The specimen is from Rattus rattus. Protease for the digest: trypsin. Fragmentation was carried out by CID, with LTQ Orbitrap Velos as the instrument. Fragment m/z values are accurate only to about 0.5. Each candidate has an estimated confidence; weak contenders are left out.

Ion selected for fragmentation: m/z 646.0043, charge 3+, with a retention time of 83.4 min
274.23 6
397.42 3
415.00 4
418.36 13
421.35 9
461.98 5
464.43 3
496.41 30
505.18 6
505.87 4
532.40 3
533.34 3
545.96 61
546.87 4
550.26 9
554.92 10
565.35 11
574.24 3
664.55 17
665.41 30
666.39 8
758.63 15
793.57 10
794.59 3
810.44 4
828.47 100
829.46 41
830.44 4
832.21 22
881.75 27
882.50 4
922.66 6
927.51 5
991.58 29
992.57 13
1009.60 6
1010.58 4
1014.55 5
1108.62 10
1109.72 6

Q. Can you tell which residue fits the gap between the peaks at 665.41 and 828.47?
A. Subtraction gives 163.06, which matches the residue mass of tyrosine (Y) (163.06).

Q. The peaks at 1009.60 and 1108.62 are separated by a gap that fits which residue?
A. For a gap of 99.02, the match is valine (V), with residue mass 99.07.

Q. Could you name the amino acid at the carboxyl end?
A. Arginine, symbol R.

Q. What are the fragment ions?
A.
  274.23 y2
  421.35 y3
  550.26 y4
  665.41 y5
  828.47 y6
  415.00 y6++
  927.51 y7
  464.43 y7++
  1014.55 y8
  418.36 b1
  565.35 b2
  664.55 b3
  793.57 b4
  922.66 b5
  1009.60 b6
  1108.62 b7
  554.92 b7++
  758.63 b10++
  832.21 b11++
  881.75 b12++
  532.40 y4-H2O
  810.44 y6-H2O
  991.58 b6-H2O
  496.41 b6-H2O++
  545.96 b7-H2O++
  666.39 y5 isotope
  794.59 b4 isotope
  829.46 y6 isotope
  992.57 b6-H2O isotope
  1010.58 b6 isotope
  1109.72 b7 isotope

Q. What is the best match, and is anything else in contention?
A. [iTRAQ8plex]-IFVEESVYDEFVR [99%]